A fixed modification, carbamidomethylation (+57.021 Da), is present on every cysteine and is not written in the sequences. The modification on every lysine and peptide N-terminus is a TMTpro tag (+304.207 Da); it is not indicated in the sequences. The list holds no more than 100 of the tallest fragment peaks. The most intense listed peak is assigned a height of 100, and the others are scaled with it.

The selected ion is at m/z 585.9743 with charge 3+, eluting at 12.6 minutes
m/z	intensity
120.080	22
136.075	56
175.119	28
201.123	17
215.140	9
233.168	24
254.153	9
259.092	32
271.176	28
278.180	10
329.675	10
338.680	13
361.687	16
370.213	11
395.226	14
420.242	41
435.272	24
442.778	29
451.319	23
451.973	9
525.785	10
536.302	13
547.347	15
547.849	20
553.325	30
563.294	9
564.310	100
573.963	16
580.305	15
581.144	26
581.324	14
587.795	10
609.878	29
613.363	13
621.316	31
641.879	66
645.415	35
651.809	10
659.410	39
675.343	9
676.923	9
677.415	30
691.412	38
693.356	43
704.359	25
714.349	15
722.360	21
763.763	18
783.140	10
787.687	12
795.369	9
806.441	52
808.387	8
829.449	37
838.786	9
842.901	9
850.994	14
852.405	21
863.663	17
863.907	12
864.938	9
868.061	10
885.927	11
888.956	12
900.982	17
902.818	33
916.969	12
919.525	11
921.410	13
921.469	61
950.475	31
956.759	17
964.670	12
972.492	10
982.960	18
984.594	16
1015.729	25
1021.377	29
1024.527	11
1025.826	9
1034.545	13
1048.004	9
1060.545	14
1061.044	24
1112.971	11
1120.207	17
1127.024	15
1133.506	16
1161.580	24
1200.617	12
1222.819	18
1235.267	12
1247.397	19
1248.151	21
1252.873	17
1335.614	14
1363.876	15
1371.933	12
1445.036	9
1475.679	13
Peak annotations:
* 120.080 = immonium F
* 175.119 = y1
* 271.176 = y2-NH3
* 420.242 = b1
* 435.272 = y3
* 536.302 = a3
* 564.310 = y4
* 580.305 = precursor-NH3^3
* 621.316 = b4
* 675.343 = y5-H2O
* 693.356 = y5
* 704.359 = b5-H2O
* 722.360 = b5
* 806.441 = y6
* 921.469 = y7
* 950.475 = b7
* 1034.545 = y8
Matches:
#1 N(deam)GSGTLDLEEFLR 99%
Modifications: deamidation on N1 | Elemental formula: C70[13C]7H123N17[15N]2O27 | Calculated mass: 1754.9011 Da | Explained intensity: 28% | Bond coverage: 9 of 12 | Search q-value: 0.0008 | Neutral mass: 1754.901 Da | Order taken from the database: G2-G4, F11-L12

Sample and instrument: The biological material was derived from Homo sapiens. Sample conditions: run type: fraction series; material: spinal cord tissue; extract: high-pH reversed-phase peptide fraction; fraction: 60. The protease here was trypsin. The peptide ions were fragmented by HCD; the mass spectrometer was Orbitrap Astral.